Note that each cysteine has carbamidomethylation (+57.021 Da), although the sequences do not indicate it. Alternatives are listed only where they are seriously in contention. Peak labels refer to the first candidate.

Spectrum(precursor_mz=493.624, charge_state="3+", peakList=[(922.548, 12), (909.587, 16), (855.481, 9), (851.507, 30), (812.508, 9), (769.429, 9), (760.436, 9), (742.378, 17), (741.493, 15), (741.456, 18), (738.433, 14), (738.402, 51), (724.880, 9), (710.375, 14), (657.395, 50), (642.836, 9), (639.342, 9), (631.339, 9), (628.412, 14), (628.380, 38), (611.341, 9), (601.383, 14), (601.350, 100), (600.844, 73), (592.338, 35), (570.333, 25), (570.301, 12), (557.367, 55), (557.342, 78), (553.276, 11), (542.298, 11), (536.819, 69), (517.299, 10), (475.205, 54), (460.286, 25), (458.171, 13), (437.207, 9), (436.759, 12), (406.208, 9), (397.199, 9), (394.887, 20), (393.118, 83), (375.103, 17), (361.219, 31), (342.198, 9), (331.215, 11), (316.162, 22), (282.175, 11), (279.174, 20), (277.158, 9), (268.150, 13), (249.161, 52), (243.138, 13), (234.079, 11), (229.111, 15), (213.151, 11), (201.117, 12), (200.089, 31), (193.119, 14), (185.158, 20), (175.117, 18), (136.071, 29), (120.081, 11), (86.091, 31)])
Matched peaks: 175.117 = y1+, 361.219 = y3+, 460.286 = y4+, 557.342 = y5+, 279.174 = y5++, 628.380 = y6+, 741.456 = y7+, 812.508 = y8+, 342.198 = b3+, 738.402 = b7+, 611.341 = y6-NH3+
Suggested sequence: VLELDPALAPVVSR - 99%
Modifications: none
Formula: C67H115N17O20
Calculated monoisotopic mass: 1477.8504 Da
Backbone bonds with an ion: 8 of 13
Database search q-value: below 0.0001
Protein match: AH receptor-interacting protein (AIP, O00170)

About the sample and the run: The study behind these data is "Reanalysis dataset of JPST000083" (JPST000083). Material from Homo sapiens was analysed. Sample conditions: strain: 414C2 induced pluripotent stem cell line; material: cells. enzyme=trypsin. Mass spectrometer used: TripleTOF 5600.